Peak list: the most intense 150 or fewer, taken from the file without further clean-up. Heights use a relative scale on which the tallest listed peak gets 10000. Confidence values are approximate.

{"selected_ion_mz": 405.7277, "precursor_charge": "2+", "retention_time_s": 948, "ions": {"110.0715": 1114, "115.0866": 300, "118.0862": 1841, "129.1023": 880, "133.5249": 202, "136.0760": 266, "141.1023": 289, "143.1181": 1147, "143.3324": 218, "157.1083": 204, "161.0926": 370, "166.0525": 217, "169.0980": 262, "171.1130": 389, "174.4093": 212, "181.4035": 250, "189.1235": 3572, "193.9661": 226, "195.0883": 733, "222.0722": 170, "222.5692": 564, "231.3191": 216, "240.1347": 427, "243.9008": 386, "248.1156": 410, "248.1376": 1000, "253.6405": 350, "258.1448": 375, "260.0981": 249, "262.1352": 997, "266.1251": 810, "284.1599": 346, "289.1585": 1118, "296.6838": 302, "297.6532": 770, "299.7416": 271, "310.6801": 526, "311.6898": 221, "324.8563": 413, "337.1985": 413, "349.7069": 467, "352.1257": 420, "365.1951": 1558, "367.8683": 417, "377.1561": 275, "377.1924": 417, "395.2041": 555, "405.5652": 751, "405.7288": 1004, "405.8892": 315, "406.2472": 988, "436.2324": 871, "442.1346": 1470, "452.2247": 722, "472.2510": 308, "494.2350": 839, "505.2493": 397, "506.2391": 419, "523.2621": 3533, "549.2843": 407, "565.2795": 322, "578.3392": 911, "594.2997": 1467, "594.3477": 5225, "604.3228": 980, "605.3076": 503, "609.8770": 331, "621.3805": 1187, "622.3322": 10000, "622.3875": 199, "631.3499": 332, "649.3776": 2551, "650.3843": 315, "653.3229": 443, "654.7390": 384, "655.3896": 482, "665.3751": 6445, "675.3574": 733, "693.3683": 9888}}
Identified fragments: y1+ = 118.0862; y2+ = 189.1235; b2+ = 258.1448; b3+ = 395.2041; b4+ = 452.2247; b5+ = 523.2621; b5++ = 262.1352; b6+ = 622.3322; b7+ = 693.3683; y2-H2O+ = 171.1130; b2-H2O+ = 240.1347; b3-H2O+ = 377.1924; b5-H2O+ = 505.2493; b5-NH3+ = 506.2391; b6-H2O+ = 604.3228; b6-NH3+ = 605.3076; b7-H2O+ = 675.3574; a7+ = 665.3751; parent++ = 405.7288; HG internal = 195.0883; HGA internal = 266.1251; HGAV internal = 365.1951; imm(H) = 110.0715
Peptide call: KEHGAVAV (99%)
Elemental formula: C35H59N11O11 | Calculated monoisotopic mass: 809.4396 Da | Precursor error: +1.6 ppm | Matched intensity: 58% | Cleavages seen: 6 of 7

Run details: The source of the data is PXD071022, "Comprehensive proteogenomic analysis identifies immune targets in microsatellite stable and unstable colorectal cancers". Species sampled: Homo sapiens. Conditions of this sample: material: primary tumor tissue (large intestine); clinical group: colorectal adenocarcinoma; extract: HLA class I peptides (W6/32 immunoprecipitation). Take into account that no protease digestion was applied to these peptides. The experiment used Orbitrap Ascend as its mass spectrometer.